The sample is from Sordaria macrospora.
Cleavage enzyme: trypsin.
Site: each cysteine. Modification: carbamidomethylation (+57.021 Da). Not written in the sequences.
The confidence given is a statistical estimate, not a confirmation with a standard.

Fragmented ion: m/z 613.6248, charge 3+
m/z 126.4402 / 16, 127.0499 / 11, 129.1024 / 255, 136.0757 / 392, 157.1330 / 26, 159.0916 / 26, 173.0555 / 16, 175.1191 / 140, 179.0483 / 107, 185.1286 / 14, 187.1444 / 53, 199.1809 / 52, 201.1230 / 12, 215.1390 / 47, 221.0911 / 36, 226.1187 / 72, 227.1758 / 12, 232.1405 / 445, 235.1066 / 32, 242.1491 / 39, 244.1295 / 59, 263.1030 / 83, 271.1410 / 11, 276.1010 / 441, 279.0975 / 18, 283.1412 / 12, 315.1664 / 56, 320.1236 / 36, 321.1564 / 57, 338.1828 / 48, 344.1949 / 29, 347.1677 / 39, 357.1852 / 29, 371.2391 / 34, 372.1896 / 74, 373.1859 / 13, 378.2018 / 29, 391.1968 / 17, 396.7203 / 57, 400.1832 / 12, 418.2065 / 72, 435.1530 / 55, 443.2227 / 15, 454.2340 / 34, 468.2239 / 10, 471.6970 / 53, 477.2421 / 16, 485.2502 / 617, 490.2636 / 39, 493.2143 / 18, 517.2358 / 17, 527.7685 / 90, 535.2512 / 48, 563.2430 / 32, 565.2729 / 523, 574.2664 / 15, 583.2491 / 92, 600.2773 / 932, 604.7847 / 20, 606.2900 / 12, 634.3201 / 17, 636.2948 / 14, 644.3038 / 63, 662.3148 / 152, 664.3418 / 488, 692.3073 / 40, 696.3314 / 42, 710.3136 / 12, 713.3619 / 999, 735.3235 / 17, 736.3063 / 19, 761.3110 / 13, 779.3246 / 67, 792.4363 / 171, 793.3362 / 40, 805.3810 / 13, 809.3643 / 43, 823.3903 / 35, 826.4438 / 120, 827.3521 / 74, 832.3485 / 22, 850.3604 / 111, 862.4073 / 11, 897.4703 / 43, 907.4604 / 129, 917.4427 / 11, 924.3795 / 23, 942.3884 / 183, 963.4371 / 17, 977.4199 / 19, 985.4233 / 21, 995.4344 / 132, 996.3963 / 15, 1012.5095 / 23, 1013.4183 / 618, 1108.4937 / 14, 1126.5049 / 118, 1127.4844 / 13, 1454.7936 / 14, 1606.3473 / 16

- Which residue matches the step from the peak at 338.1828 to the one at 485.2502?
  A difference of 147.0674 is observed; it matches phenylalanine (F), residue mass 147.0684.

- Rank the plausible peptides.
  YGGKEEYDAILN[Deamidated]FYR - 99%

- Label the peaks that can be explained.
  y1 = 175.1191 | y2 = 338.1828 | y3 = 485.2502 | y4 = 600.2773 | y5 = 713.3619 | y5(2+) = 357.1852 | y6 = 826.4438 | y8 = 1012.5095 | b2 = 221.0911 | b5 = 535.2512 | b7 = 827.3521 | b8 = 942.3884 | b8(2+) = 471.6970 | b9 = 1013.4183 | b10 = 1126.5049 | y2-NH3 = 321.1564 | y3-NH3 = 468.2239 | y4-NH3 = 583.2491 | y5-NH3 = 696.3314 | y10-NH3(2+) = 644.3038 | b5-H2O = 517.2358 | b8-H2O = 924.3795 | b9-NH3 = 996.3963 | b10-H2O = 1108.4937 | a9 = 985.4233 | internal AI-CO = 157.1330 | internal AI = 185.1286 | internal IL-CO = 199.1809 | internal IL = 227.1758 | internal N[Deamidated]F-CO = 235.1066 | internal N[Deamidated]F = 263.1030 | internal YD = 279.0975 | internal GKE = 315.1664 | internal GGKE = 372.1896 | Imm-Y = 136.0757